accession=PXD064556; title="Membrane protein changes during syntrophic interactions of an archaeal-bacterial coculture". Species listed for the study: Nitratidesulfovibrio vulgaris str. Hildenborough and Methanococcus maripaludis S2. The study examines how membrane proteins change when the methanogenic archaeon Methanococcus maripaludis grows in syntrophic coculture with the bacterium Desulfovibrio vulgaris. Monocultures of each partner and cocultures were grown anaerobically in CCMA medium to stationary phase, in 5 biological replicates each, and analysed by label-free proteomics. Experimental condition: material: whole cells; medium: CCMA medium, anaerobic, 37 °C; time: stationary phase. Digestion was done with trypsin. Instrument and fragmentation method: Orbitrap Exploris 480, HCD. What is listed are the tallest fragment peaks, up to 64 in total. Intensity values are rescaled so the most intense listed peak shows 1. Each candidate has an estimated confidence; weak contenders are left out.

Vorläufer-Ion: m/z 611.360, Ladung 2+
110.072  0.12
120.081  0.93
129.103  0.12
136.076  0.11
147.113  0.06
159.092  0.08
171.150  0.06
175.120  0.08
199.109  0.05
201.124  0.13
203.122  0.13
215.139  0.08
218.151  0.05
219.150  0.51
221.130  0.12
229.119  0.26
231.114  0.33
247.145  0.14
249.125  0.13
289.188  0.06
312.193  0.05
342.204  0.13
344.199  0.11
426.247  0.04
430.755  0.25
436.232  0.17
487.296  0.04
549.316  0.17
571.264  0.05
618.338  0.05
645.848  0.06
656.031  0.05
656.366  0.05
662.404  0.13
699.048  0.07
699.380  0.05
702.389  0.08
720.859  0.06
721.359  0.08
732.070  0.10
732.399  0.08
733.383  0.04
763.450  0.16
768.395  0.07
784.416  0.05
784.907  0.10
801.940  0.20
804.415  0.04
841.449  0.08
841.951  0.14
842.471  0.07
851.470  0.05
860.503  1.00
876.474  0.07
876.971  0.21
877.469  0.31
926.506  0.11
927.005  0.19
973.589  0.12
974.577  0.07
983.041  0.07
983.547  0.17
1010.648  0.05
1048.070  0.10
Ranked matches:
  FTLPTLIGFGR 99%
Calculated monoisotopic mass: 1220.6917 Da
Explained intensity: 44%
Bonds covered: 7 of 10
Organism: Nitratidesulfovibrio vulgaris
Residues the ladder does not order: F1-T2, G8-G10
Ions assigned:
y8 860.503
immonium F 120.081
b2-H2O 231.114
y8 2+ 430.755
y4 436.232
y5 549.316
y7 763.450
b2 249.125
y6 662.404
a2 221.130
y9 973.589
b3-H2O 344.199
y1 175.120
internal-TL 215.139
internal-TLP 312.193
internal-PT 199.109
y9 2+ 487.296